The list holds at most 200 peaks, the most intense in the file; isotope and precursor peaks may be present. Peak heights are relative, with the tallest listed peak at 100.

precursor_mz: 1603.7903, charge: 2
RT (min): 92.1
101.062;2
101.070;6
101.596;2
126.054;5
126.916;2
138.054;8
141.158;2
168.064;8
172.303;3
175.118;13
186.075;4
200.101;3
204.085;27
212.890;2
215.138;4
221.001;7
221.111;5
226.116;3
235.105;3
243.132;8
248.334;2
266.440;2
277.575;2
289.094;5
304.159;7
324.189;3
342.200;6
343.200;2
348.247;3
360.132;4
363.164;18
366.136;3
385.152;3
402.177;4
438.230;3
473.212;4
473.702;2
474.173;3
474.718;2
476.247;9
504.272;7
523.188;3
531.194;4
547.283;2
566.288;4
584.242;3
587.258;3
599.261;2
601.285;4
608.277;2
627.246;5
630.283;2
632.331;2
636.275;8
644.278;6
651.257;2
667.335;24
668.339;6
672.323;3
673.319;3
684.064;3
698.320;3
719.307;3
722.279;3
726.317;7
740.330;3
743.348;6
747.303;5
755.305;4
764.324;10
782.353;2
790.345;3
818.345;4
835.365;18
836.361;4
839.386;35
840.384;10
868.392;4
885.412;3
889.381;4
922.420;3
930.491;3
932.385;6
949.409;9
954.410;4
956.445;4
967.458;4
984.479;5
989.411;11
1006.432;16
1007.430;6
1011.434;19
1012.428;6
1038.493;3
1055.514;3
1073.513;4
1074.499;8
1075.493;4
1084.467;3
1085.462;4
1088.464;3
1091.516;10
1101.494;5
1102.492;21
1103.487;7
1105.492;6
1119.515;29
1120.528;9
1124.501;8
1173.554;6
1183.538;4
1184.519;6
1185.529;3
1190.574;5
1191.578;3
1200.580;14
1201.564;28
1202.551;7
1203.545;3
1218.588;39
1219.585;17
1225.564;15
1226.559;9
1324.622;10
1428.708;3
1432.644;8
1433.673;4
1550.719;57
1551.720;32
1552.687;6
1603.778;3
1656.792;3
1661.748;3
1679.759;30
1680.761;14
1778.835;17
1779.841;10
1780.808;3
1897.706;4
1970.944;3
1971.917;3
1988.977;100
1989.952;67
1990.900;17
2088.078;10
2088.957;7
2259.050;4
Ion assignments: 175.118 [y1 +R], 304.159 [y2 +E], 504.272 [y4 +SI], 667.335 [y5 +Y], 782.353 [y6 +D], 839.386 [y7 +G], 954.410 [y8 +D], 1011.434 [y9 +G], 1124.501 [y10 +L], 1225.564 [y11 +T], 1324.622 [y12 +V], 1550.719 [y14 +PE], 1679.759 [y15 +E], 1778.835 [y16 +V], 1988.977 [y18 +PI], 235.105 [b2 +YA], 363.164 [b3 +Q], 476.247 [b4 +I], 636.275 [b5 +C(+57.02)], 764.324 [b6 +Q], 835.365 [b7 +A], 949.409 [b8 +N], 1006.432 [b9 +G], 1119.515 [b10 +L], 1218.588 [b11 +V], 1428.708 [b13 +PI], 1661.748 [y15-H2O], 1970.944 [y18-H2O], 1971.917 [y18-NH3], 747.303 [b6-NH3], 818.345 [b7-NH3], 932.385 [b8-NH3], 989.411 [b9-NH3], 1101.494 [b10-H2O], 1102.492 [b10-NH3], 1200.580 [b11-H2O], 1201.564 [b11-NH3], 608.277 [a5], 1091.516 [a10], 1603.778 [prec++], 200.101 [int AQ], 215.138 [int TL], 243.132 [int IE], 289.094 [int C(+57.02)Q], 324.189 [int IVE-H2O], 342.200 [int IVE], 360.132 [int C(+57.02)QA], 402.177 [int QIC(+57.02)], 473.212 [int AQIC(+57.02)], 474.173 [int C(+57.02)QAN], 101.070 [imm Q], 343.200 [int IVE isotope], 668.339 [y5 isotope], 840.384 [y7 isotope], 1007.430 [b9 isotope], 1103.487 [b10-NH3 isotope], 1219.585 [b11 isotope], 1226.559 [y11 isotope], 1551.720 [y14 isotope], 1680.761 [y15 isotope], 1779.841 [y16 isotope]
Assignment: YAQIC(+57.02)QANGLVPIVEPEVTLGDGDYSIER (almost certain)
PTMs: carbamidomethylation on C5 | Formula: C140H220N36O48S | Precursor error: +1.8 ppm | Explained intensity: 64% | Protein match: Fructose-bisphosphate aldolase (AXG93_684s1190, A0A176W6T7) | Measured neutral mass: 3205.566 Da | Residues the ladder does not order: Y1-A2, P12-I13, P16-E17, S26-I27

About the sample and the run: The sample under study is from Marchantia polymorpha. The sample: run type: fraction series; material: thallus with rhizoids; pooled conditions: Tak-1, Tak-2, Mpfer-1, Mpmri-1; extract: strong cation exchange fractionation; fraction: SCX fraction 5. Protein digestion was performed with trypsin. Fragment spectra were generated by HCD and measured on Q Exactive Plus.